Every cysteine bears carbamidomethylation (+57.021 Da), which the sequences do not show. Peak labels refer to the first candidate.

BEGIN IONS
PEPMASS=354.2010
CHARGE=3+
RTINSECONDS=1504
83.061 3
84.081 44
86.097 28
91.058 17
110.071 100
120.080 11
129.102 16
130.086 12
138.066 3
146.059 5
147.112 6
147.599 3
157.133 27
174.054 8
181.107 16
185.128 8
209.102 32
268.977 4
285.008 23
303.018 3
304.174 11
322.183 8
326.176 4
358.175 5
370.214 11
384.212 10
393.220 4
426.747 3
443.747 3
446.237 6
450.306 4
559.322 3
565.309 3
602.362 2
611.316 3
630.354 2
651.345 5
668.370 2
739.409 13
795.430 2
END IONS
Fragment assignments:
- immonium L/I, 86.097
- immonium F, 120.080
- y2+, 322.183
- b3+, 326.176
- b7++, 370.214
- b8++, 443.747
- b7+, 739.409
Match: DPLRAVSFR [30%]

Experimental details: The sample was obtained from Nitrospira moscoviensis. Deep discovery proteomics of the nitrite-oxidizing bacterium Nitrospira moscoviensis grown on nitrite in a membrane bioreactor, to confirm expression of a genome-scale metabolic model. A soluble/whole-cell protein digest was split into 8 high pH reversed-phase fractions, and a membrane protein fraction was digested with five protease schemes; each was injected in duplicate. Experimental condition: run type: fraction series; strain: M-1; genome: NZ_CP011801.1; material: cells; medium: NOB mineral salts medium with nitrite; setting: membrane bioreactor, steady state; extract: soluble protein fraction, high pH reversed-phase fractionated; fraction: high pH fraction 7. Digestion: trypsin. The mass spectrometer was Q Exactive.